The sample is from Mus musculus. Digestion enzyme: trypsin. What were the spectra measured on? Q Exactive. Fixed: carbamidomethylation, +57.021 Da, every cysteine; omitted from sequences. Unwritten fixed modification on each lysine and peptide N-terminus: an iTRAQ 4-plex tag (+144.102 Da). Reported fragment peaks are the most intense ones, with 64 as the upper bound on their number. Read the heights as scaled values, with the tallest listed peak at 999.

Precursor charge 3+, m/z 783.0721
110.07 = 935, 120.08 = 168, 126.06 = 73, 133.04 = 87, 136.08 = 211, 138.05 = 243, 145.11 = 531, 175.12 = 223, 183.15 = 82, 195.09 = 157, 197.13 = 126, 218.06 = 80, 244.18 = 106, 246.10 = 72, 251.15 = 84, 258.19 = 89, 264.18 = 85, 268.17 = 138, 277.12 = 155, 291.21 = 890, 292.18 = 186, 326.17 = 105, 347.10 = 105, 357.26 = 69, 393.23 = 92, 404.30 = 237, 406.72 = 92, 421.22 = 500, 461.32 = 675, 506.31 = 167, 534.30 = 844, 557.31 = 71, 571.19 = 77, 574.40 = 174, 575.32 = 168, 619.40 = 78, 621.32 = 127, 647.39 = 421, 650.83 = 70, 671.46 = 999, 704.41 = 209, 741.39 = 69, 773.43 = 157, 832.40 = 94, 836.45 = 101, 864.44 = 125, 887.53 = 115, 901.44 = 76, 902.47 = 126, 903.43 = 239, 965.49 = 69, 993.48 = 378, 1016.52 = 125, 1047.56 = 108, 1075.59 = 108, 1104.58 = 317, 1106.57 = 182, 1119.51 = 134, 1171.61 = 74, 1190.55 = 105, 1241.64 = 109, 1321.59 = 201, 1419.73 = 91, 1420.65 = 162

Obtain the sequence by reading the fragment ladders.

The precursor ion at m/z 783.0721 carries charge 3+, so its neutral mass is 2346.194 Da.

For the y series, read from the C-terminus and start from water plus a proton (19.018):
y1 291.21: +272.19 = K(+144.10)
y2 404.30: +113.09 = L/I
y3 461.32: +57.02 = G
y4 574.40: +113.08 = L/I
y5 671.46: +97.06 = P
y7 887.53: +216.07 = possibly D + T, or E + S (order not shown)
y8 1047.56: +160.03 = C(+57.02)
y9 1104.58: +57.02 = G
y10 1241.64: +137.06 = H
Spacing between the final y ion and MH+: 1105.56 = an unread stretch

b ions read from the N-terminal end; the starting point is a proton (1.007):
b1 292.18: +291.17 = F with the terminal +144.10
b2 421.22: +129.04 = E
b3 534.30: +113.08 = L/I
b4 647.39: +113.09 = L/I
b5 704.41: +57.02 = G
b6 864.44: +160.03 = C(+57.02)
b7 993.48: +129.04 = E
b8 1106.57: +113.09 = L/I

The steps fix FELLGCELHGC(216.07 Da)PLGLK, where a mass stands for residues that they leave open. I and L are not distinguished.

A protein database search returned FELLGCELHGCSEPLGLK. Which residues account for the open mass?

The gap of 216.07 is SE, calculated 216.075.
The peptide's calculated mass is 2346.196 Da.

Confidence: 99%
Interpreted peaks: 110.07 is H immonium, 120.08 is F immonium, 133.04 is C(cam) immonium, 145.11 is whole tag, 195.09 is internal HG, 218.06 is internal GC, 251.15 is internal LH, 264.18 is a1, 268.17 is internal PLG, 291.21 is y1, 292.18 is b1, 347.10 is internal GCE, 393.23 is a2, 404.30 is y2, 421.22 is b2, 461.32 is y3, 506.31 is a3, 534.30 is b3, 574.40 is y4, 619.40 is a4, 621.32 is y10++, 647.39 is b4, 650.83 is b10++, 671.46 is y5, 704.41 is b5, 836.45 is a6, 864.44 is b6, 887.53 is y7, 965.49 is a7, 993.48 is b7, 1047.56 is y8, 1104.58 is y9, 1106.57 is b8, 1241.64 is y10